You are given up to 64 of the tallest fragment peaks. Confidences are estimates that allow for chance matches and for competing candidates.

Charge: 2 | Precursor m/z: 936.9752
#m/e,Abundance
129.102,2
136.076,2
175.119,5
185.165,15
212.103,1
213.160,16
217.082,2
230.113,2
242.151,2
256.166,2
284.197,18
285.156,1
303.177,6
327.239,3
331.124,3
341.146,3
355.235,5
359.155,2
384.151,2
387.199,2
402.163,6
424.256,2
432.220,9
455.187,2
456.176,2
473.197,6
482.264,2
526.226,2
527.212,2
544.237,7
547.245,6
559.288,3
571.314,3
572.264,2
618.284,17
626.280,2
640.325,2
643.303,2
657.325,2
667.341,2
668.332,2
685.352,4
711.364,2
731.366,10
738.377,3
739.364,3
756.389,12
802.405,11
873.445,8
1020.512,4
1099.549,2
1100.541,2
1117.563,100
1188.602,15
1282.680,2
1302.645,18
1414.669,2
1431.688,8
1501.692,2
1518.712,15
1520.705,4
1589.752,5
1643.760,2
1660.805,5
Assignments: 175.119 [y1] | 185.165 [a2] | 212.103 [int. AAS-H2O] | 213.160 [b2] | 217.082 [int. SE] | 230.113 [int. AAS] | 256.166 [int. IAA] | 284.197 [b3] | 327.239 [a4] | 331.124 [int. SEN] | 355.235 [b4] | 359.155 [int. AASE] | 402.163 [int. ASEN] | 424.256 [b5-H2O] | 559.288 [y10++] | 571.314 [b6] | 667.341 [b7-H2O] | 668.332 [b7-NH3] | 685.352 [b7] | 738.377 [b8-H2O] | 739.364 [b8-NH3] | 756.389 [b8] | 1020.512 [y9] | 1099.549 [y10-H2O] | 1100.541 [y10-NH3] | 1117.563 [y10] | 1188.602 [y11] | 1302.645 [y12] | 1414.669 [y13-NH3] | 1431.688 [y13] | 1501.692 [y14-NH3] | 1518.712 [y14] | 1589.752 [y15] | 1643.760 [y16-NH3] | 1660.805 [y16]
Peptide matches:
1. VIAASENAPM(+15.99)AAIADEKR, probability 0.99
Mods: oxidation on M10; Calculated mass: 1871.9411 Da; Explained intensity: 71%; Backbone bonds with an ion: 9 of 17; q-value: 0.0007; Measured neutral mass: 1871.936 Da

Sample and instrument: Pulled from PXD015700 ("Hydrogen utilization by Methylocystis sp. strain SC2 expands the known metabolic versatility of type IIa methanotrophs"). Species sampled: Methylocystis hydrogenophila. Sample conditions: strain: SC2; material: cells. Digested with trypsin. Spectra from Q Exactive.